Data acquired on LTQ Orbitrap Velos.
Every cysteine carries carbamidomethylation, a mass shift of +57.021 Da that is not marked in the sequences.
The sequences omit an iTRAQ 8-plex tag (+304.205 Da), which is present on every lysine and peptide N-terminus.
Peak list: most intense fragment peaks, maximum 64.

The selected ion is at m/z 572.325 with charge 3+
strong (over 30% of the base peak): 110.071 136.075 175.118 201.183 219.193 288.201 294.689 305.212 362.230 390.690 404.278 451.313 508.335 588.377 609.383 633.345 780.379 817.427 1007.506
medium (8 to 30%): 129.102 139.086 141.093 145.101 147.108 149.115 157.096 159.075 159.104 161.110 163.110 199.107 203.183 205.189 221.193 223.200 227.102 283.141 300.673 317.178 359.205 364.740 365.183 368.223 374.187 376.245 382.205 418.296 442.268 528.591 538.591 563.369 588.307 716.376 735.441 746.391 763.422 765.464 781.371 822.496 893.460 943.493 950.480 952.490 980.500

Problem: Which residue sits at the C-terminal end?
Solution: K = lysine.

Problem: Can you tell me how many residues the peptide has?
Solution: The peptide is 11 residues long.

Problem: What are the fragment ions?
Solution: 451.313 (y1 +K); 508.335 (y2 +G); 609.383 (y3 +T); 765.464 (y5 +GV); 822.496 (y6 +G); 404.278 (b1 +V); 633.345 (b3 +ND); 780.379 (b4 +M[Oxidation]); 893.460 (b5 +L); 950.480 (b6 +G); 1007.506 (b7 +G); 716.376 (b4-CH4SO); 943.493 (b7-CH4SO); 305.212 (whole tag); 781.371 (b4 iso1)

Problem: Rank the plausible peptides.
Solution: VNDM[Oxidation]LGGVTGK (almost certain)

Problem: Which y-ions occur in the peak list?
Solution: y1, y2, y3, y5 and y6.

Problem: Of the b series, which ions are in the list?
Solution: b1, b3, b4, b5, b6 and b7.

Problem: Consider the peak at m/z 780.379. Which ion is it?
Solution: m/z 780.379 is due to b4, that is, the first 4 residues (VNDM), charge 1+.